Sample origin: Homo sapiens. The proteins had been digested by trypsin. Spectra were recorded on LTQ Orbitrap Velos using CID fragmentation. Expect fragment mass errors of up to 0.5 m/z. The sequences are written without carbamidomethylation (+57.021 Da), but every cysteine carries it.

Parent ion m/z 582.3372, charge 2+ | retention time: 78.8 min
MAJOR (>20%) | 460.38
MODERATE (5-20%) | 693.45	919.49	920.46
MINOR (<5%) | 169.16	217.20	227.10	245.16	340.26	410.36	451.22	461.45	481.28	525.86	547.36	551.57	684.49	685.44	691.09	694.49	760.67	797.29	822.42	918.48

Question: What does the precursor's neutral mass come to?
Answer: The value is 1162.660 Da, the product of (m/z − 1.00728) and 2.

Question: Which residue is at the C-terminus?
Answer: The residue is lysine (K).

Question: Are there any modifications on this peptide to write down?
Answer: Yes, the following: a SILAC label on K11.

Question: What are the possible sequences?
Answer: LMPEIVATASK[+4.0251], 99%

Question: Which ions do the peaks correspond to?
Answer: 481.28 = y5; 693.45 = y7; 919.49 = y9; 460.38 = y9 2+; 245.16 = b2; 227.10 = b2-H2O; 217.20 = a2; 694.49 = y7 13C; 920.46 = y9 13C

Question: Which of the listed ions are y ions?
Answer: y5, y7 and y9.

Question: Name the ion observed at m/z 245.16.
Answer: The signal at m/z 245.16 corresponds to b2, namely the first 2 residues (LM), charge 1+.

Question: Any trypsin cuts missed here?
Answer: There are none.